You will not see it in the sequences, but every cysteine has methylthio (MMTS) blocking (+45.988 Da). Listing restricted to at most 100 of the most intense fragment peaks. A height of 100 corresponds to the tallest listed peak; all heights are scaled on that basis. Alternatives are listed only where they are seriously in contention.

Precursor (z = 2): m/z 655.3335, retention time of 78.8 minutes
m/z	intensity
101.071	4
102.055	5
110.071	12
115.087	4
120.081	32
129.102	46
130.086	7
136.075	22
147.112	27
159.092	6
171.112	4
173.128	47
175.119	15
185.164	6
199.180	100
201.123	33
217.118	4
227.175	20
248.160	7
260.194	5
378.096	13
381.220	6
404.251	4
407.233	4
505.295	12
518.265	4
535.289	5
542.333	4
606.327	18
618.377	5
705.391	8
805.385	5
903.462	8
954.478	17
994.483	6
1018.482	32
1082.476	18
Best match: KVQVSCNTKEK (90%)
Modifications: only the fixed ones | Elemental formula: C53H96N16O18S2 | Calculated monoisotopic mass: 1308.6530 Da | Precursor error: -0.4 ppm | Share of listed intensity explained: 23% | Bond coverage: 5 of 10 | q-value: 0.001 | Source protein: Alpha-mannosidase (AMS1, P22855) | Position in protein: 783-793 | Measured neutral mass: 1308.652 Da
What each peak is: y1-H2O 129.10, y1 147.11, y9 1082.48, y4 505.30, y1-NH3 130.09, imm. E 102.06, b7 805.39, b5 542.33, y3 404.25, imm. Q 101.07

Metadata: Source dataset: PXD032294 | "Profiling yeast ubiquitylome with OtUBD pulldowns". Source organism: Saccharomyces cerevisiae. The sample: material: whole cell lysate, affinity pulldown eluate; medium: YPD; time: mid-exponential phase. The enzyme used for digestion was trypsin. Analysis was carried out on Q Exactive.